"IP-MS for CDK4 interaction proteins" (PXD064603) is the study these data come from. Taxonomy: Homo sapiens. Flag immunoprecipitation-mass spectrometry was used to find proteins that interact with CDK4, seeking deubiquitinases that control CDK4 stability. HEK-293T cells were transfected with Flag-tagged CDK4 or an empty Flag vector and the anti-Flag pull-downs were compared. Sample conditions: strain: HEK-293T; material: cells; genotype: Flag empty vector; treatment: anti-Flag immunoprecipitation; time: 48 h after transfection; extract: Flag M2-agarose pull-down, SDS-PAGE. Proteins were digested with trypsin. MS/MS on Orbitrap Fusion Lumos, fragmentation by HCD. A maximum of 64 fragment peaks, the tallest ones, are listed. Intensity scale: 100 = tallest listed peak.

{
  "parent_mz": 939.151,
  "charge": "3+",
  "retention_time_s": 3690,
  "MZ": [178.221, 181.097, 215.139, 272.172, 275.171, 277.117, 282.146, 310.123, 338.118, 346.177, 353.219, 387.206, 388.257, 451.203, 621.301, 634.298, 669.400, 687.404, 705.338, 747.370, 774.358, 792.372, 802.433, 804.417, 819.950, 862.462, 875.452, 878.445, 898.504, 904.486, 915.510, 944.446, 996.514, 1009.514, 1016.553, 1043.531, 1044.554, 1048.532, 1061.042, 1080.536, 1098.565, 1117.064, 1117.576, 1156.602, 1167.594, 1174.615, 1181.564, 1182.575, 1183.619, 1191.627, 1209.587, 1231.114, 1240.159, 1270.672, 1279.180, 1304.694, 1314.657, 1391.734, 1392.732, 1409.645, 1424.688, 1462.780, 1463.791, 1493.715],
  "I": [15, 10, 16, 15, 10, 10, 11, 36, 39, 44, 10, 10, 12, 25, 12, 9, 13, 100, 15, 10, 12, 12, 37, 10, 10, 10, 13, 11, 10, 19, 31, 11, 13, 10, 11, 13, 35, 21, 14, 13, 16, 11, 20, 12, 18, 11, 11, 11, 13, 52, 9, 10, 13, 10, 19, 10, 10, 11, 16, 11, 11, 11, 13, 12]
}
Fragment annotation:
  275.171 y2 +QK
  388.257 y3 +L
  687.404 y6 +PTT
  802.433 y7 +D
  915.510 y8 +L
  1044.554 y9 +E
  1191.627 y10 +F
  1304.694 y11 +L
  1391.734 y12 +S
  1462.780 y13 +A
  1048.532 y19²⁺
  338.118 b2 +YC(pam)
  451.203 b3 +L
  621.301 b5 +VA
  1424.688 b13
  669.400 y6-H2O
  898.504 y8-NH3
  1174.615 y10-NH3
  1493.715 b14-H2O
  747.370 b14-H2O²⁺
  310.123 a2
  215.139 internal TL
  277.117 internal FE
  387.206 internal C(pam)LV
  1392.732 y12 M+1
  1463.791 y13 M+1
Best candidate: YC(pam)LVAVPHGNDIASLFELDPTTLQK (likely)
Measured neutral mass: 2814.431 Da